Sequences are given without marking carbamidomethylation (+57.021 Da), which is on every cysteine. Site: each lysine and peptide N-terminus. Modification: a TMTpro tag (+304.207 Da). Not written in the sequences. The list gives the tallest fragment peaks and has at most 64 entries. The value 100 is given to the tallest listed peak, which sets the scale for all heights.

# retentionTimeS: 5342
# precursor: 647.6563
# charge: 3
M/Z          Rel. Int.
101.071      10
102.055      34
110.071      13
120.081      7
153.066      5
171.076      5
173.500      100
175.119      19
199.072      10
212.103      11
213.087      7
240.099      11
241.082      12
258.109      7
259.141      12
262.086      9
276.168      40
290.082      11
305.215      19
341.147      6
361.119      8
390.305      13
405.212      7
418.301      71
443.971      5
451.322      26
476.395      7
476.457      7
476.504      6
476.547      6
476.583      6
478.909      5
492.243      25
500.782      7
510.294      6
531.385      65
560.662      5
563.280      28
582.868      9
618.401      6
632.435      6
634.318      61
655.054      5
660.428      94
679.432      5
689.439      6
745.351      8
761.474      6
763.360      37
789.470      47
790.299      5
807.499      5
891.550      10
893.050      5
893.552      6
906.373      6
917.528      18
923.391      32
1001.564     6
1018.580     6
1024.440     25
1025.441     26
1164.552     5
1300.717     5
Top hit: LLEEQTCEAASETR
How sure: 99%
Modifications: only the fixed ones
Chemical formula: C73[13C]7H134N20[15N]2O31S
Theoretical neutral mass: 1939.9482 Da
Bonds covered: 13 of 13
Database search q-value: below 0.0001
Neutral mass: 1939.947 Da
Peak annotations: 101.071 -> immonium Q, 102.055 -> immonium E, 175.119 -> y1, 240.099 -> internal EQ-H2O, 258.109 -> internal EQ, 259.141 -> y2-NH3, 262.086 -> internal TC, 276.168 -> y2, 290.082 -> internal CE, 305.215 -> tag ion, 361.119 -> internal CEA, 390.305 -> a1, 405.212 -> y3, 418.301 -> b1, 492.243 -> y4, 531.385 -> b2, 563.280 -> y5, 632.435 -> a3, 634.318 -> y6, 660.428 -> b3, 745.351 -> y7-H2O, 761.474 -> a4, 763.360 -> y7, 789.470 -> b4, 906.373 -> y8-NH3, 917.528 -> b5, 923.391 -> y8, 1018.580 -> b6, 1024.440 -> y9, 1025.441 -> y9 iso1

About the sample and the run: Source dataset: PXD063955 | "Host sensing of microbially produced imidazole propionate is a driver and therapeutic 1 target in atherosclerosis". Sample source (organism): Mus musculus. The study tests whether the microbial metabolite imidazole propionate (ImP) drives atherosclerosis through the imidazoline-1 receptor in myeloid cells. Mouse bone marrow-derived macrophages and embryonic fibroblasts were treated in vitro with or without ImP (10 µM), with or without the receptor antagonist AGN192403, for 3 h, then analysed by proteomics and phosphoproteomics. Proteolysis was carried out with trypsin. Mass spectrometer Orbitrap Fusion, fragmentation HCD.